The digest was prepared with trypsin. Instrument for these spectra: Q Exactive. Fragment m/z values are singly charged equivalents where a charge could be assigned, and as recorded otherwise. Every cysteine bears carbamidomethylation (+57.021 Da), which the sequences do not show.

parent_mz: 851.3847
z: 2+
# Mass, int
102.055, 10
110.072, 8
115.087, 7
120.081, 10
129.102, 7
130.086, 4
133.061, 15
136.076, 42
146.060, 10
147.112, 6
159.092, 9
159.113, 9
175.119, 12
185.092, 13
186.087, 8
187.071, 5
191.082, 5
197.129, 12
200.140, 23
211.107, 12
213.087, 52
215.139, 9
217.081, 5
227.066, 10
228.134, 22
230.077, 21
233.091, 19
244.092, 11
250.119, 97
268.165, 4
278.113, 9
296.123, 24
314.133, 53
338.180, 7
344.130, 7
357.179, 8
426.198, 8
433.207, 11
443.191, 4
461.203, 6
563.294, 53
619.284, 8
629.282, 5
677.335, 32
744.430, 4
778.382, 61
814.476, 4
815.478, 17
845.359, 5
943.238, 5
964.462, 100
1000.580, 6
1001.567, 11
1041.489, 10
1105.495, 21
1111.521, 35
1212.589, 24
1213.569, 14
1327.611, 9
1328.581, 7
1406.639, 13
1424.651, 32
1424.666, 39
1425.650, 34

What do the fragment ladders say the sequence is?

Precursor neutral mass is 1700.755 Da (m/z 851.3847, charge state 2+).

y ladder, starting at 19.018 for water plus a proton, read from the C-terminus:
y1 175.119: +156.101 = R
y2 338.180: +163.061 = Y
y4 563.294: +225.114 = maybe P + Q; order not shown
y5 677.335: +114.041 = N
y6 778.382: +101.047 = T
y7 964.462: +186.080 = W
y8 1111.521: +147.059 = F
y9 1212.589: +101.068 = T
y10 1327.611: +115.022 = D
y11 1424.666: +97.055 = P
Gap from the last y ion to MH+: 277.10 = maybe N + Y; order not shown

Result: <277.10>PDTFWTN<225.114>YR, incomplete where a mass is shown.

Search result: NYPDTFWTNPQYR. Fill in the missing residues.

277.10: NY, 277.106 by calculation
225.114: PQ, 225.111 by calculation
The peptide's calculated mass is 1700.758 Da.

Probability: 99%
Fragment annotation:
175.12,y1 +R
338.18,y2 +Y
563.29,y4 +PQ
677.34,y5 +N
778.38,y6 +T
964.46,y7 +W
1111.52,y8 +F
1212.59,y9 +T
1327.61,y10 +D
1424.67,y11 +P
278.11,b2 +NY
1406.64,y11-H2O
250.12,a2
185.09,int(PD-CO)
213.09,int(PD)
217.08,int(DT)
296.12,int(PDT-H2O)
314.13,int(PDT)
461.20,int(PDTF)
120.08,F immonium
136.08,Y immonium
159.09,W immonium